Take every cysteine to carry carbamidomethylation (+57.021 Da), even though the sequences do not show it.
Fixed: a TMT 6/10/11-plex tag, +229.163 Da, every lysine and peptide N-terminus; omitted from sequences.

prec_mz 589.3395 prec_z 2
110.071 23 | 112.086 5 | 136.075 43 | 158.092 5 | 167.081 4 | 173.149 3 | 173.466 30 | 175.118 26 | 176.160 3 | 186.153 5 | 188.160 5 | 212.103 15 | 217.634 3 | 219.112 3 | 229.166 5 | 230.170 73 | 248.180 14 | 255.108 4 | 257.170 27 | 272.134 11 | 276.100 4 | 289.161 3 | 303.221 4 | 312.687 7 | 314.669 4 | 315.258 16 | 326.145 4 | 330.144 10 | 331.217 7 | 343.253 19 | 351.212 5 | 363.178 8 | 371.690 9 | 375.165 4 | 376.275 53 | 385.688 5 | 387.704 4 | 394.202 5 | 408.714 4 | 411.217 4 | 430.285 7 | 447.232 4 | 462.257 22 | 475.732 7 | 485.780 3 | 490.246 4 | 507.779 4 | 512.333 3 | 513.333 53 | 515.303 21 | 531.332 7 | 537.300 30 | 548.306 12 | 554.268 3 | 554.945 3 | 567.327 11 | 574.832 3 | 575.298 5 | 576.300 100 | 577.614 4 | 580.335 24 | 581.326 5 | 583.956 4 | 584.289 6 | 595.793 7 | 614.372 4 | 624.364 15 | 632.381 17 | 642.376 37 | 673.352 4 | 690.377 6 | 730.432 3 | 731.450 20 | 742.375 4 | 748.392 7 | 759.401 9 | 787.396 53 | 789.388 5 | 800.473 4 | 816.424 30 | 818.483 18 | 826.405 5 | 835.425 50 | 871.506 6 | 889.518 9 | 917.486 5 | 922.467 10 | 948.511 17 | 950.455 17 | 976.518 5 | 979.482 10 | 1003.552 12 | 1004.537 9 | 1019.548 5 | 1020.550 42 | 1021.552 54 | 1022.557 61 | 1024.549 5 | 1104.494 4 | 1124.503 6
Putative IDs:
1) ISTTVSANR - firm
Mods: only the fixed ones
Precursor error: -1.8 ppm
Bonds covered: 8 of 8
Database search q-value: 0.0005
From protein: ATP-dependent DNA helicase II subunit 2 (CTHT_0025310, G0S5X9)
Location: 40-48
Species: Chaetomium thermophilum
Precursor neutral mass: 1176.664 Da
Order not fixed by the main ion series: none
Ions assigned:
112.09 → imm R-NH3
158.09 → y1-NH3
175.12 → y1
230.17 → tag ion
272.13 → y2-NH3
289.16 → y2
315.26 → a1
343.25 → b1
430.29 → b2
447.23 → y4
531.33 → b3
580.34 → p-H2O²⁺
614.37 → b4-H2O
632.38 → b4
731.45 → b5
748.39 → y7
800.47 → b6-H2O
818.48 → b6
835.43 → y8
871.51 → b7-H2O
889.52 → b7
1003.55 → b8

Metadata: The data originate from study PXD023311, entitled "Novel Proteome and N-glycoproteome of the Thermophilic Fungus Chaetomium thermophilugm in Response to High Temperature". Source organism: Thermochaetoides thermophila. Conditions of this sample: strain: CGMCC 3.17990; material: mycelium; medium: CCM medium; time: 3 days growth; temperature: 30, 50 and 55 °C mixed in one TMT set; fraction: 2. The protease here was trypsin. For these measurements the instrument was Q Exactive Plus and fragmentation was done by HCD.